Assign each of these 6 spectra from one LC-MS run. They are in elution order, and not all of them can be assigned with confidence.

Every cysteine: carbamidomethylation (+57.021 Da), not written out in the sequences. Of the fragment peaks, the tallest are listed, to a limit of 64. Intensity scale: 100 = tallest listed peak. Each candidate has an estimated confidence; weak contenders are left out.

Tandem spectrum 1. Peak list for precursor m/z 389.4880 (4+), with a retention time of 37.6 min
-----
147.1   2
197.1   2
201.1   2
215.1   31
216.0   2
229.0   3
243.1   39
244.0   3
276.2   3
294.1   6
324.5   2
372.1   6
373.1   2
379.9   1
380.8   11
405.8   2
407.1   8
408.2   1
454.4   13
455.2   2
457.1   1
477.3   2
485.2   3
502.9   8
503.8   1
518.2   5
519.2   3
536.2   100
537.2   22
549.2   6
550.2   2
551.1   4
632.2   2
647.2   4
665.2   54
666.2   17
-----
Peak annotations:
* 454.4 = y8^2 or b4
* 502.9 = y9^2
* 276.2 = b5^2
* 147.1 = y1
Possible peptides:
- KVEPPPPPKVPEIK (highly likely, 90%)
Elemental formula: C74H123N17O19
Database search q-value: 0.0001
Observed mass: 1553.923 Da

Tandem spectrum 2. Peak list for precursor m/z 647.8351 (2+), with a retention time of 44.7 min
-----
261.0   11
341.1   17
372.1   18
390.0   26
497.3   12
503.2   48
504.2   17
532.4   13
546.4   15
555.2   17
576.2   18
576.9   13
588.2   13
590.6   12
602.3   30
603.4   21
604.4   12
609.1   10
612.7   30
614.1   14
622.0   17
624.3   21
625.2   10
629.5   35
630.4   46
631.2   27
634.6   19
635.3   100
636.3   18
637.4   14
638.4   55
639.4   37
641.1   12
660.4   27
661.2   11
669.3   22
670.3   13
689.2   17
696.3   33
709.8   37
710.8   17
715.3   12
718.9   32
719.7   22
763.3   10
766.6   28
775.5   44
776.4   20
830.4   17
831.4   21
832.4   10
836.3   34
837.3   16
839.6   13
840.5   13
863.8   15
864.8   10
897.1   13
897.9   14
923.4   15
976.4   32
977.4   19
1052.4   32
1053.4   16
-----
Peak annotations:
* 638.4 = prec-H2O^2
* 576.2 = b5-NH3
* 341.1 = b3
* 546.4 = y8
* 261.0 = y3
Possible peptides:
- QLVDHRGGGGGGGK (highly likely, 90%)
Elemental formula: C52H87N21O18
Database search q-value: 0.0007
Observed mass: 1293.656 Da

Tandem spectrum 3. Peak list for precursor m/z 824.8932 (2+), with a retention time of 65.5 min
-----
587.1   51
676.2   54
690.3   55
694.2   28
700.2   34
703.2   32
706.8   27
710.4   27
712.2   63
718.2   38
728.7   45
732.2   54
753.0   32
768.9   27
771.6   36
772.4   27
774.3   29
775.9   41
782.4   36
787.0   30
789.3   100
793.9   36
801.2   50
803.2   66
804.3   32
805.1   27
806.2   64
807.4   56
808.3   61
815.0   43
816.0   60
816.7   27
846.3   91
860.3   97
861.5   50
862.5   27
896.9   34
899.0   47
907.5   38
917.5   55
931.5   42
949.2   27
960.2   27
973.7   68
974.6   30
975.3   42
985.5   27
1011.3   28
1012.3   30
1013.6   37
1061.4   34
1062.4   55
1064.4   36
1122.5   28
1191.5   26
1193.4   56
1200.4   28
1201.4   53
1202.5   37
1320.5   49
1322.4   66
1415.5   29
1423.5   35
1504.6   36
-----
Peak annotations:
* 789.3 = y7 or b7
* 860.3 = y8
* 816.0 = prec-H2O^2
* 1062.4 = y10
* 676.2 = y6
* 587.1 = b5
* 861.5 = y8 13C
* 1320.5 = y12
* 931.5 = y9
* 718.2 = b6
* 700.2 = b6-H2O
* 1200.4 = b11-NH3
* 1191.5 = y11
Possible peptides:
- NLTEEMAALDESVAR (almost certain, 99%)
Elemental formula: C67H113N19O27S
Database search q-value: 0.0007
Observed mass: 1647.772 Da

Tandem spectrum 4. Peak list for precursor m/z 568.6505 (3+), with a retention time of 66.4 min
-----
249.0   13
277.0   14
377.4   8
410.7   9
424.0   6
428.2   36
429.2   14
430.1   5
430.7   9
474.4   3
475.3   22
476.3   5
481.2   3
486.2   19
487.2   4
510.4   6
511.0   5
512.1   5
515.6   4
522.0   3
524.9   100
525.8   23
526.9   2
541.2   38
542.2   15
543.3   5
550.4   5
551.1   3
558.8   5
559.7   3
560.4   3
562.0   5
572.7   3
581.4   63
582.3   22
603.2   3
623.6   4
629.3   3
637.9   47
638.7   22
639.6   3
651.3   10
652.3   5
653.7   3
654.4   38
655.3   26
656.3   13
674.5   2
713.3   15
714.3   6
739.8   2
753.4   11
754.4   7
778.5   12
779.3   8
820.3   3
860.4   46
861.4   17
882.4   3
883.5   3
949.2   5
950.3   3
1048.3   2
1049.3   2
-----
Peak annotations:
* 428.2 = y3
* 510.4 = b10^2
Possible peptides:
- DPESLLVPAPLSGPRR (more likely than not, 80%)
Observed mass: 1702.930 Da

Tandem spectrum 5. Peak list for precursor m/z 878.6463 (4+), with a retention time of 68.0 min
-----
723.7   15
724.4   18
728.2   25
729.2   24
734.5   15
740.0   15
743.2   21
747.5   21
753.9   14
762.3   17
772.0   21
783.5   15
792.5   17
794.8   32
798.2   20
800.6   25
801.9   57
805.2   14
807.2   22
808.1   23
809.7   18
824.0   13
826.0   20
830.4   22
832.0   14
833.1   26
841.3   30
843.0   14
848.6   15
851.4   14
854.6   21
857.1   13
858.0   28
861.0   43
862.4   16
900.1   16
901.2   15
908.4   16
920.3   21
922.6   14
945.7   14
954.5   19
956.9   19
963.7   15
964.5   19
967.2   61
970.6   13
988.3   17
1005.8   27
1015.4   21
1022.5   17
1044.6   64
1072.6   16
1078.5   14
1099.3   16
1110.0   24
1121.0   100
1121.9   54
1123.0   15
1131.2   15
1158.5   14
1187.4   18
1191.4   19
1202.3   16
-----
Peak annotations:
* 1044.6 = y19^2
* 967.2 = y26^3
* 794.8 = y21^3
* 1110.0 = y20^2
* 956.9 = b17^2
* 964.5 = y18^2
* 900.1 = y17^2
* 1078.5 = b19^2
Possible peptides:
- LTDVAIEDSGEYMCEAQNEAGSDHCTGIVIVK (highly likely, 90%)
Elemental formula: C145H231N39O56S3
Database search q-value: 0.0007
Observed mass: 3510.556 Da

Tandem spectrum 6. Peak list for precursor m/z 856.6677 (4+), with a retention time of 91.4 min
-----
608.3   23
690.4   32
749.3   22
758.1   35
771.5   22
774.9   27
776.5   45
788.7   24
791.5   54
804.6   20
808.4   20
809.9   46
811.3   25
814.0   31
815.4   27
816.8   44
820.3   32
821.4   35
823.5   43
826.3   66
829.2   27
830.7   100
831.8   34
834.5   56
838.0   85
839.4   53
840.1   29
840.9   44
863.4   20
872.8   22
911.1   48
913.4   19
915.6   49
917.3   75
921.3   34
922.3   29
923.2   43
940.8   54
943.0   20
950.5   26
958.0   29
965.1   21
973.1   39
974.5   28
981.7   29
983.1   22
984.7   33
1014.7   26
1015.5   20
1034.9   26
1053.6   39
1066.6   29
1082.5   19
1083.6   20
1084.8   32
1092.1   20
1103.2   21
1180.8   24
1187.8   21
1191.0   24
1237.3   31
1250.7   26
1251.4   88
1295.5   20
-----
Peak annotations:
* 1251.4 = y22^2
* 838.0 = y7
* 940.8 = y17^2
* 809.9 = b8
* 923.2 = b9
* 1237.3 = b23^2
* 965.1 = b18^2
Possible peptides:
- SHNTDAALLPCISYPAFALDDEALFSQTLDK (highly likely, 90%)
Elemental formula: C152H231N37O51S
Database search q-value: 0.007
Observed mass: 3422.642 Da

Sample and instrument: Digested with trypsin. Ion dissociation was performed by CID. Fragments were measured at unit resolution, so match them within 0.5 m/z.